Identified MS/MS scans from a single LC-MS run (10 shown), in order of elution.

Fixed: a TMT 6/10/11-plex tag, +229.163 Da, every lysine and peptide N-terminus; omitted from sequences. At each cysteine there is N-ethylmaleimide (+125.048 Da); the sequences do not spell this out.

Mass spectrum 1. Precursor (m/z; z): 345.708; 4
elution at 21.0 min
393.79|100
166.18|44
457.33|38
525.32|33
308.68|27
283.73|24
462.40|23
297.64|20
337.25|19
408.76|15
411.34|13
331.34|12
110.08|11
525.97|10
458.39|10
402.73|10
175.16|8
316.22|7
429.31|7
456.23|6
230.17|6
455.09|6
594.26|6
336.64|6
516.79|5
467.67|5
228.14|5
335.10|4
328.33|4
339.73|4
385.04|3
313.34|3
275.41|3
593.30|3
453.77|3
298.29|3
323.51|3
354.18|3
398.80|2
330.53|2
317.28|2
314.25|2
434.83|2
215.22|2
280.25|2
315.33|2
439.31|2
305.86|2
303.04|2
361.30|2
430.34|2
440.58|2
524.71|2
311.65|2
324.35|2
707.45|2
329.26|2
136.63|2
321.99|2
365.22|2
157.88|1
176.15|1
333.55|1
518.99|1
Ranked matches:
1. NIHLNLDRR, probability 99%
Elemental formula: C56[13C]4H103N20[15N]O16; Order not fixed by the main ion series: N1-I2, L6-D7
Ions assigned:
393.79|100 y6^2+
166.18|44 y2^2+
457.33|38 b2
525.32|33 b7^2+
308.68|27 y7^3+
283.73|24 unknown
462.40|23 y7^2+
297.64|20 b3^2+
337.25|19 y5^2+
408.76|15 unknown
411.34|13 b5^2+
331.34|12 y2
110.08|11 Imm-H
525.97|10 unknown
458.39|10 b2 M+1
402.73|10 unknown
175.16|8 y1
316.22|7 a1
429.31|7 unknown
456.23|6 unknown
230.17|6 unknown
455.09|6 unknown
594.26|6 unknown
336.64|6 unknown
516.79|5 unknown
467.67|5 unknown
228.14|5 unknown
335.10|4 unknown
328.33|4 unknown
339.73|4 unknown
385.04|3 unknown
313.34|3 unknown
275.41|3 unknown
593.30|3 unknown
453.77|3 unknown
298.29|3 unknown
323.51|3 unknown
354.18|3 unknown
398.80|2 unknown
330.53|2 unknown
317.28|2 unknown
314.25|2 unknown
434.83|2 unknown
215.22|2 unknown
280.25|2 y4^2+
315.33|2 unknown
439.31|2 b2-18
305.86|2 unknown
303.04|2 unknown
361.30|2 unknown
430.34|2 unknown
440.58|2 unknown
524.71|2 unknown
311.65|2 unknown
324.35|2 unknown
707.45|2 unknown
329.26|2 unknown
136.63|2 unknown
321.99|2 unknown
365.22|2 unknown
157.88|1 unknown
176.15|1 unknown
333.55|1 unknown
518.99|1 unknown

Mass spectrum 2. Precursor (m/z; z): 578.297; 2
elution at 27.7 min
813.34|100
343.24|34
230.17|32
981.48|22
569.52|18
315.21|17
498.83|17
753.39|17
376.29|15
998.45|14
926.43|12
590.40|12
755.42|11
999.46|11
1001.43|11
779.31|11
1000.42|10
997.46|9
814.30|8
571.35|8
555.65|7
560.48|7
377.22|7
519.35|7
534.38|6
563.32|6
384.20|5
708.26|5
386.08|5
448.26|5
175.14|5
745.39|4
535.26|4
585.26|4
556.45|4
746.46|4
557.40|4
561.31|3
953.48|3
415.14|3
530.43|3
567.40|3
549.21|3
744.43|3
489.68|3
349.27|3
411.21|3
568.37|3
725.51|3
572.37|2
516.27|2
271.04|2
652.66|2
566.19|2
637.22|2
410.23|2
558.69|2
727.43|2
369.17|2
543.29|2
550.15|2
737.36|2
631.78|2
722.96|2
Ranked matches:
1. FAAAYCR, probability 99%
Elemental formula: C50[13C]4H79N12[15N]O13S; Taxon: Mus musculus; Order not fixed by the main ion series: none
Ions assigned:
813.34|100 unknown
343.24|34 unknown
230.17|32 unknown
981.48|22 b6
569.52|18 prec-18^2+
315.21|17 unknown
498.83|17 unknown
753.39|17 b5
376.29|15 unknown
998.45|14 unknown
926.43|12 unknown
590.40|12 b4
755.42|11 unknown
999.46|11 unknown
1001.43|11 unknown
779.31|11 y6
1000.42|10 unknown
997.46|9 unknown
814.30|8 unknown
571.35|8 unknown
555.65|7 unknown
560.48|7 unknown
377.22|7 unknown
519.35|7 b3
534.38|6 unknown
563.32|6 unknown
384.20|5 unknown
708.26|5 y5
386.08|5 y2-17
448.26|5 b2
175.14|5 y1
745.39|4 unknown
535.26|4 unknown
585.26|4 unknown
556.45|4 unknown
746.46|4 unknown
557.40|4 unknown
561.31|3 unknown
953.48|3 a6
415.14|3 unknown
530.43|3 unknown
567.40|3 unknown
549.21|3 y3-17
744.43|3 unknown
489.68|3 unknown
349.27|3 a1
411.21|3 unknown
568.37|3 unknown
725.51|3 a5
572.37|2 unknown
516.27|2 unknown
271.04|2 unknown
652.66|2 unknown
566.19|2 y3
637.22|2 unknown
410.23|2 unknown
558.69|2 unknown
727.43|2 unknown
369.17|2 unknown
543.29|2 unknown
550.15|2 unknown
737.36|2 unknown
631.78|2 unknown
722.96|2 unknown

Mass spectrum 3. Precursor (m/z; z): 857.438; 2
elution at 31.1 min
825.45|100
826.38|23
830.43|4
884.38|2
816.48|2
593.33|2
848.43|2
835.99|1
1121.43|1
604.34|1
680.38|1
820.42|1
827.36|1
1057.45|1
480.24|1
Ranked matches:
1. SYLSGM(ox)PECK, probability 90%
Elemental formula: C69[13C]8H122N14[15N]2O23S2; Taxon: Mus musculus; Order not fixed by the main ion series: S1-Y2, G5-M6, P7-E8, C9-K10
Ions assigned:
825.45|100 unknown
826.38|23 unknown
830.43|4 y4
884.38|2 b6
816.48|2 unknown
593.33|2 b3
848.43|2 unknown
835.99|1 unknown
1121.43|1 unknown
604.34|1 y2
680.38|1 b4
820.42|1 unknown
827.36|1 unknown
1057.45|1 unknown
480.24|1 b2

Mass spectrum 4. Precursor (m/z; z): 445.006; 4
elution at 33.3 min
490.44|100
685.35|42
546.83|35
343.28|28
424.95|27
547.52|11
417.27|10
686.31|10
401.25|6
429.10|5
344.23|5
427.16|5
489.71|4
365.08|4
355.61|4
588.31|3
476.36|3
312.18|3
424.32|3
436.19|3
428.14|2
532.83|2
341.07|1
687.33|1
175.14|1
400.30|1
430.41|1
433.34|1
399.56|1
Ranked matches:
1. KFNMIPFEHR, probability 99%
Elemental formula: C77[13C]8H131N19[15N]2O18S; Taxon: Mus musculus; Order not fixed by the main ion series: K1-N3, F7-E8, H9-R10
Ions assigned:
490.44|100 b4^2+
685.35|42 y5
546.83|35 b5^2+
343.28|28 y5^2+
424.95|27 b3^2+
547.52|11 unknown
417.27|10 unknown
686.31|10 y5 M+1
401.25|6 unknown
429.10|5 unknown
344.23|5 unknown
427.16|5 unknown
489.71|4 unknown
365.08|4 unknown
355.61|4 unknown
588.31|3 y4
476.36|3 unknown
312.18|3 y2
424.32|3 unknown
436.19|3 unknown
428.14|2 unknown
532.83|2 unknown
341.07|1 unknown
687.33|1 unknown
175.14|1 unknown
400.30|1 unknown
430.41|1 unknown
433.34|1 unknown
399.56|1 unknown

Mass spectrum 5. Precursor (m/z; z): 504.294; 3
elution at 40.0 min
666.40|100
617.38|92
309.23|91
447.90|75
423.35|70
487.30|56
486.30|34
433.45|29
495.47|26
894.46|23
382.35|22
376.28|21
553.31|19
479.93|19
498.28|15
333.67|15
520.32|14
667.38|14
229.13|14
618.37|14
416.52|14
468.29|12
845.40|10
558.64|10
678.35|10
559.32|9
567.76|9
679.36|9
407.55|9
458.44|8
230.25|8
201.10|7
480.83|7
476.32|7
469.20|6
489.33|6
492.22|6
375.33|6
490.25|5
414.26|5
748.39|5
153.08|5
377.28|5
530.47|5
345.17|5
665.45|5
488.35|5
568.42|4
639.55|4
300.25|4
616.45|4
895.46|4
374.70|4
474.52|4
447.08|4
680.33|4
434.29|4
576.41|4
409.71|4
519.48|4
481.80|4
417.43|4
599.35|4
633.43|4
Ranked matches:
1. WHIPMPSGK, probability 99%
Elemental formula: C65[13C]8H113N15[15N]2O15S; Taxon: Mus musculus; Order not fixed by the main ion series: W1-H2, S7-G8
Ions assigned:
666.40|100 b3
617.38|92 y4
309.23|91 y4^2+
447.90|75 b5^2+
423.35|70 y6^2+
487.30|56 b6-18^2+
486.30|34 unknown
433.45|29 unknown
495.47|26 unknown
894.46|23 b5
382.35|22 b4^2+
376.28|21 y1
553.31|19 b2
479.93|19 y7^2+
498.28|15 prec-18^3+
333.67|15 b3^2+
520.32|14 y3
667.38|14 b3 M+1
229.13|14 unknown
618.37|14 y4 M+1
416.52|14 unknown
468.29|12 unknown
845.40|10 y6
558.64|10 unknown
678.35|10 unknown
559.32|9 b8-18^2+
567.76|9 unknown
679.36|9 unknown
407.55|9 unknown
458.44|8 unknown
230.25|8 unknown
201.10|7 unknown
480.83|7 unknown
476.32|7 unknown
469.20|6 unknown
489.33|6 unknown
492.22|6 unknown
375.33|6 unknown
490.25|5 unknown
414.26|5 unknown
748.39|5 y5
153.08|5 unknown
377.28|5 y1 M+1
530.47|5 unknown
345.17|5 unknown
665.45|5 unknown
488.35|5 unknown
568.42|4 b8^2+
639.55|4 unknown
300.25|4 unknown
616.45|4 unknown
895.46|4 b5 M+1
374.70|4 y5^2+
474.52|4 unknown
447.08|4 unknown
680.33|4 unknown
434.29|4 unknown
576.41|4 unknown
409.71|4 unknown
519.48|4 unknown
481.80|4 unknown
417.43|4 unknown
599.35|4 y4-18
633.43|4 unknown

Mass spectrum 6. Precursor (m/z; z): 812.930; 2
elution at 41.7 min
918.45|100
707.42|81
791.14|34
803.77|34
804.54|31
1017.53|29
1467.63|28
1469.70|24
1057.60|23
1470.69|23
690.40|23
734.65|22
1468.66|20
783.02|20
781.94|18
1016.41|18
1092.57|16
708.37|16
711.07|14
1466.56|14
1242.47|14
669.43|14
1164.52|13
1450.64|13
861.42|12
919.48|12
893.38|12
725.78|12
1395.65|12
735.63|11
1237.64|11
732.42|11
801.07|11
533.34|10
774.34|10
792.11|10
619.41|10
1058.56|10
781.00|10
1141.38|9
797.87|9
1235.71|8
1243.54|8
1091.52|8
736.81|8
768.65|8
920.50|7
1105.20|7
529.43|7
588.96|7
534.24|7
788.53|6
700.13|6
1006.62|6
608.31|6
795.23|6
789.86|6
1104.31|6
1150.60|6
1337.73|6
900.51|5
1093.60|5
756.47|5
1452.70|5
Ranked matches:
1. GTSGSLADVFANTR, probability 99%
Elemental formula: C66[13C]4H114N19[15N]O24; Taxon: Mus musculus; Order not fixed by the main ion series: G1-T2, G4-S5, A7-D8, N12-T13
Ions assigned:
918.45|100 b8
707.42|81 y6
791.14|34 unknown
803.77|34 prec-18^2+
804.54|31 unknown
1017.53|29 b9
1467.63|28 unknown
1469.70|24 unknown
1057.60|23 unknown
1470.69|23 unknown
690.40|23 y6-17
734.65|22 unknown
1468.66|20 unknown
783.02|20 unknown
781.94|18 unknown
1016.41|18 unknown
1092.57|16 unknown
708.37|16 y6 M+1
711.07|14 unknown
1466.56|14 unknown
1242.47|14 unknown
669.43|14 unknown
1164.52|13 b10
1450.64|13 b13
861.42|12 unknown
919.48|12 b8 M+1
893.38|12 y8
725.78|12 unknown
1395.65|12 unknown
735.63|11 unknown
1237.64|11 y12
732.42|11 b6
801.07|11 unknown
533.34|10 unknown
774.34|10 unknown
792.11|10 unknown
619.41|10 b5 or y12^2+
1058.56|10 unknown
781.00|10 unknown
1141.38|9 unknown
797.87|9 unknown
1235.71|8 b11
1243.54|8 unknown
1091.52|8 unknown
736.81|8 unknown
768.65|8 unknown
920.50|7 unknown
1105.20|7 unknown
529.43|7 unknown
588.96|7 unknown
534.24|7 unknown
788.53|6 unknown
700.13|6 unknown
1006.62|6 y9
608.31|6 y5
795.23|6 unknown
789.86|6 unknown
1104.31|6 unknown
1150.60|6 y11
1337.73|6 unknown
900.51|5 b8-18
1093.60|5 unknown
756.47|5 unknown
1452.70|5 unknown

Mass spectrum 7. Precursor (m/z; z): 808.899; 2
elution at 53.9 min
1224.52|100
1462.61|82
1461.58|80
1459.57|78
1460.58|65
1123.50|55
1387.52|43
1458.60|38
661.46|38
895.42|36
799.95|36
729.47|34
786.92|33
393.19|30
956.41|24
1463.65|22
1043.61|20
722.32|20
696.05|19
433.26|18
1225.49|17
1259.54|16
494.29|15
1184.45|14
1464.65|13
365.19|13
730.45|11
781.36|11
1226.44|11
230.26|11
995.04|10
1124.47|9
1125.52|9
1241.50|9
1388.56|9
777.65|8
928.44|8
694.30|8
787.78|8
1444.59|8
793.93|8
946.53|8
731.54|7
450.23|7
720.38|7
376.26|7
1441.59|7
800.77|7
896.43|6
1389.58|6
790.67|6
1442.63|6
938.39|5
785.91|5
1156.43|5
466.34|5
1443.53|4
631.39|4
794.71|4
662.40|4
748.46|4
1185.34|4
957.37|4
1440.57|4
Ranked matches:
1. YTCSFCGK, probability 98%
Elemental formula: C67[13C]8H111N13[15N]2O20S2; Taxon: Mus musculus; Order not fixed by the main ion series: S4-F5
Ions assigned:
1224.52|100 y7
1462.61|82 unknown
1461.58|80 unknown
1459.57|78 unknown
1460.58|65 unknown
1123.50|55 y6
1387.52|43 unknown
1458.60|38 unknown
661.46|38 y3
895.42|36 y5
799.95|36 prec-18^2+
729.47|34 unknown
786.92|33 unknown
393.19|30 b1
956.41|24 b5
1463.65|22 unknown
1043.61|20 unknown
722.32|20 b3
696.05|19 unknown
433.26|18 y2
1225.49|17 y7 M+1
1259.54|16 unknown
494.29|15 b2
1184.45|14 b6
1464.65|13 unknown
365.19|13 a1
730.45|11 unknown
781.36|11 a4
1226.44|11 unknown
230.26|11 unknown
995.04|10 unknown
1124.47|9 y6 M+1
1125.52|9 unknown
1241.50|9 b7
1388.56|9 unknown
777.65|8 unknown
928.44|8 a5
694.30|8 a3
787.78|8 unknown
1444.59|8 unknown
793.93|8 unknown
946.53|8 unknown
731.54|7 unknown
450.23|7 unknown
720.38|7 unknown
376.26|7 y1
1441.59|7 unknown
800.77|7 unknown
896.43|6 y5 M+1
1389.58|6 unknown
790.67|6 unknown
1442.63|6 unknown
938.39|5 b5-18
785.91|5 unknown
1156.43|5 a6
466.34|5 a2
1443.53|4 unknown
631.39|4 unknown
794.71|4 unknown
662.40|4 y3 M+1
748.46|4 unknown
1185.34|4 b6 M+1
957.37|4 b5 M+1
1440.57|4 unknown

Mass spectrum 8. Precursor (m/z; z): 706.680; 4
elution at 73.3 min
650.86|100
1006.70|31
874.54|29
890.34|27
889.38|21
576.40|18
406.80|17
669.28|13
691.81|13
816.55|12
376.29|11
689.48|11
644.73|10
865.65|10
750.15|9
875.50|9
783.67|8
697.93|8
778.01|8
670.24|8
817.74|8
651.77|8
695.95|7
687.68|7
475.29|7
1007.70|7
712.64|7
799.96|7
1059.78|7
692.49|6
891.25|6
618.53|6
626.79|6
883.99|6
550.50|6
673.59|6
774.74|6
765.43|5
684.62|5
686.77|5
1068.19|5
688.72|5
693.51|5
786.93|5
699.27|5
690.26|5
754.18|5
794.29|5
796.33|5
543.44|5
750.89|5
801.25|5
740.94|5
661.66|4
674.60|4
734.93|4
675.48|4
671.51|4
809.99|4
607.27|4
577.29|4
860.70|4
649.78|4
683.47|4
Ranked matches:
1. TIVIRPPFLRPEVSDGQITVK, probability 99%
Elemental formula: C124[13C]8H221N31[15N]2O34; Taxon: Mus musculus; Order not fixed by the main ion series: T1-V3, I4-R5, P6-D15, G16-Q17, T19-V20
Ions assigned:
650.86|100 b15^3+
1006.70|31 b7 or y16^2+
874.54|29 y6
890.34|27 unknown
889.38|21 unknown
576.40|18 y3
406.80|17 b5^2+
669.28|13 unknown
691.81|13 unknown
816.55|12 unknown
376.29|11 y1
689.48|11 y4
644.73|10 unknown
865.65|10 b13-18^2+
750.15|9 b18^3+
875.50|9 y6 M+1
783.67|8 unknown
697.93|8 unknown
778.01|8 unknown
670.24|8 unknown
817.74|8 unknown
651.77|8 unknown
695.95|7 unknown
687.68|7 unknown
475.29|7 unknown
1007.70|7 unknown
712.64|7 unknown
799.96|7 unknown
1059.78|7 unknown
692.49|6 unknown
891.25|6 unknown
618.53|6 unknown
626.79|6 unknown
883.99|6 unknown
550.50|6 unknown
673.59|6 unknown
774.74|6 unknown
765.43|5 unknown
684.62|5 unknown
686.77|5 unknown
1068.19|5 b17^2+
688.72|5 unknown
693.51|5 unknown
786.93|5 unknown
699.27|5 unknown
690.26|5 unknown
754.18|5 unknown
794.29|5 unknown
796.33|5 unknown
543.44|5 b3
750.89|5 unknown
801.25|5 unknown
740.94|5 unknown
661.66|4 unknown
674.60|4 unknown
734.93|4 unknown
675.48|4 unknown
671.51|4 unknown
809.99|4 unknown
607.27|4 unknown
577.29|4 y3 M+1
860.70|4 unknown
649.78|4 unknown
683.47|4 unknown

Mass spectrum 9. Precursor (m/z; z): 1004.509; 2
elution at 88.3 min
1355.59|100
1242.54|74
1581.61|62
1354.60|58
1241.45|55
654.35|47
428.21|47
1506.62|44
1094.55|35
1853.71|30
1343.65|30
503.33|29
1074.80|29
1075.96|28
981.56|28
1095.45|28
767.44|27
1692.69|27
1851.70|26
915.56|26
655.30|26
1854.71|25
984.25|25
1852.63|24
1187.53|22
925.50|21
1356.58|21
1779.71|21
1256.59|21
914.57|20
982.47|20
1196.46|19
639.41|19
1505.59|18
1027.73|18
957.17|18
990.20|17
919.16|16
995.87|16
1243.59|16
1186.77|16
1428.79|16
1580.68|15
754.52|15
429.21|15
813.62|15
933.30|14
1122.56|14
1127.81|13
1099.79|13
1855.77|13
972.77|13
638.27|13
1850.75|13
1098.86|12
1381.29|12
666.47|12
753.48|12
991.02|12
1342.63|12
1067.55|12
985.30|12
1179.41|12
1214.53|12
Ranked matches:
1. SGEYSCIFLPEPVGR, probability 99%
Elemental formula: C88[13C]4H139N20[15N]O27S; Taxon: Mus musculus; Order not fixed by the main ion series: S1-E3, S5-C6, P10-E11, P12-R15
Ions assigned:
1355.59|100 unknown
1242.54|74 unknown
1581.61|62 unknown
1354.60|58 b9
1241.45|55 b8
654.35|47 y6
428.21|47 y4
1506.62|44 unknown
1094.55|35 b7
1853.71|30 unknown
1343.65|30 unknown
503.33|29 b3
1074.80|29 unknown
1075.96|28 unknown
981.56|28 b6
1095.45|28 b7 M+1
767.44|27 y7
1692.69|27 unknown
1851.70|26 unknown
915.56|26 unknown
655.30|26 y6 M+1
1854.71|25 unknown
984.25|25 unknown
1852.63|24 unknown
1187.53|22 unknown
925.50|21 unknown
1356.58|21 unknown
1779.71|21 unknown
1256.59|21 unknown
914.57|20 y8
982.47|20 b6 M+1
1196.46|19 unknown
639.41|19 unknown
1505.59|18 y12
1027.73|18 y9
957.17|18 unknown
990.20|17 unknown
919.16|16 unknown
995.87|16 unknown
1243.59|16 unknown
1186.77|16 unknown
1428.79|16 unknown
1580.68|15 b11
754.52|15 unknown
429.21|15 y4 M+1
813.62|15 unknown
933.30|14 unknown
1122.56|14 unknown
1127.81|13 unknown
1099.79|13 unknown
1855.77|13 unknown
972.77|13 unknown
638.27|13 a4
1850.75|13 unknown
1098.86|12 unknown
1381.29|12 unknown
666.47|12 b4
753.48|12 b5 or y12^2+
991.02|12 unknown
1342.63|12 y11
1067.55|12 unknown
985.30|12 unknown
1179.41|12 unknown
1214.53|12 unknown

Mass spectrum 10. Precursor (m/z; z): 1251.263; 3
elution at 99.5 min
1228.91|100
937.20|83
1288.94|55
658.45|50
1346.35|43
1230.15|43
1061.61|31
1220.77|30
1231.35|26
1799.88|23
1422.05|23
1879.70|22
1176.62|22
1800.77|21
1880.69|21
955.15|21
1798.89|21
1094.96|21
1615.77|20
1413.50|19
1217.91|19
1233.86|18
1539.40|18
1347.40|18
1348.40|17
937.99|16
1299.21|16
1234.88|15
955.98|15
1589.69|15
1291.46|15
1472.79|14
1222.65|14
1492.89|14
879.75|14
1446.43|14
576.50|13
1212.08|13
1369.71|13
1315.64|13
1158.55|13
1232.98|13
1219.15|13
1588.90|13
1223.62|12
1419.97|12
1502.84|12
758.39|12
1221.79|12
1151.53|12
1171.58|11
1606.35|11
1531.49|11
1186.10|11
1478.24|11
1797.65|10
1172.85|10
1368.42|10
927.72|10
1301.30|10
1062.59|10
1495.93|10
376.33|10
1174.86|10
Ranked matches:
1. MGPFVERGPDEAIEDGEEGSEDDAEWVVTK, probability 90%
Elemental formula: C156[13C]8H249N37[15N]2O59S; Taxon: Mus musculus; Order not fixed by the main ion series: M1-E6, R7-D10, E11-A12, I13-E14, G16-E18, G19-E21, A24-E25, V28-T29
Ions assigned:
1228.91|100 unknown
937.20|83 b15^2+
1288.94|55 b22^2+
658.45|50 b10^2+
1346.35|43 b23^2+
1230.15|43 unknown
1061.61|31 y7
1220.77|30 unknown
1231.35|26 unknown
1799.88|23 unknown
1422.05|23 unknown
1879.70|22 y15
1176.62|22 y8
1800.77|21 unknown
1880.69|21 y15 M+1
955.15|21 y24^3+
1798.89|21 unknown
1094.96|21 b18^2+
1615.77|20 unknown
1413.50|19 unknown
1217.91|19 unknown
1233.86|18 unknown
1539.40|18 b26^2+
1347.40|18 unknown
1348.40|17 unknown
937.99|16 unknown
1299.21|16 unknown
1234.88|15 unknown
955.98|15 unknown
1589.69|15 unknown
1291.46|15 y9
1472.79|14 unknown
1222.65|14 unknown
1492.89|14 unknown
879.75|14 b14^2+
1446.43|14 b25^2+
576.50|13 y3
1212.08|13 unknown
1369.71|13 unknown
1315.64|13 b10
1158.55|13 unknown
1232.98|13 unknown
1219.15|13 unknown
1588.90|13 b27^2+
1223.62|12 unknown
1419.97|12 unknown
1502.84|12 unknown
758.39|12 b12^2+
1221.79|12 unknown
1151.53|12 unknown
1171.58|11 unknown
1606.35|11 unknown
1531.49|11 unknown
1186.10|11 unknown
1478.24|11 unknown
1797.65|10 unknown
1172.85|10 unknown
1368.42|10 unknown
927.72|10 unknown
1301.30|10 unknown
1062.59|10 unknown
1495.93|10 unknown
376.33|10 y1
1174.86|10 unknown

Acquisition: Biological source: Mus musculus. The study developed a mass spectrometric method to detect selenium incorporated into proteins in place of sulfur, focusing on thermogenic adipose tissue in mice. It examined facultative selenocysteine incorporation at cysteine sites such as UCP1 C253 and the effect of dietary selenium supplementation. The sample was digested using trypsin. The instrument was LTQ Orbitrap Velos, and the fragmentation method was CID. Low-resolution MS/MS; allow 0.5 m/z on fragment masses.